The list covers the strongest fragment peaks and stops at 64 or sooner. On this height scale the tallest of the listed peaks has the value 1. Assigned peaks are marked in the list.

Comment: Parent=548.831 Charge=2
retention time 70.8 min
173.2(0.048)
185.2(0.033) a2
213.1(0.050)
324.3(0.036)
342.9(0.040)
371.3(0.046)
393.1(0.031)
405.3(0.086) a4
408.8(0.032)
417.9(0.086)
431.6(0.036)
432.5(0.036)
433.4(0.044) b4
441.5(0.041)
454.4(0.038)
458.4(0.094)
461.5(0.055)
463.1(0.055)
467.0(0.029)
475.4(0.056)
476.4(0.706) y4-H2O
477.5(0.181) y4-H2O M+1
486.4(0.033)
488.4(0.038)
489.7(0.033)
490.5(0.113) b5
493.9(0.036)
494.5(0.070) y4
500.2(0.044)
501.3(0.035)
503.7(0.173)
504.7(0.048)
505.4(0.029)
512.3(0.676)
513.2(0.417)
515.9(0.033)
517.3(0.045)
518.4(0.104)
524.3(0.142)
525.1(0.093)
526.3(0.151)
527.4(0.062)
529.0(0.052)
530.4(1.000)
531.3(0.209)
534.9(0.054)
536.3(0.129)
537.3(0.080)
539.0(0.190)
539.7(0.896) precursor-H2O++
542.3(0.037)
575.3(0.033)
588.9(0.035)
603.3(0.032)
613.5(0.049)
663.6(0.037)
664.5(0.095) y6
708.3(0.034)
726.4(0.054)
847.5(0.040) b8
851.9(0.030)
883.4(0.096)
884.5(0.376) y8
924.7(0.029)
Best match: VIGYGLPFPK[Label:13C(6)] (high)
Mods: a heavy SILAC label on K10; Formula: C49[13C]6H83N11O12; Calculated mass: 1095.6424 Da; Matched intensity: 34%; Cleavages seen: 5 of 9; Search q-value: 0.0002; Protein: DnaJ homolog subfamily B member 4 (Dnajb4, Q9D832); Position in protein: 293-302; Precursor neutral mass: 1095.647 Da; Order not shown by the fragments: V1-I2, G3-Y4, P7-F8, P9-K10

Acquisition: Taxon: Mus musculus. Recorded for this sample: strain: TtT/GF; material: cultured cells; silac mix: vehicle (light) and SB431542 TGFβ receptor I inhibitor (heavy); fraction: fraction 22. The peptides come from proteins digested with trypsin. Spectra from LTQ Orbitrap. Low-resolution MS/MS; allow 0.5 m/z on fragment masses.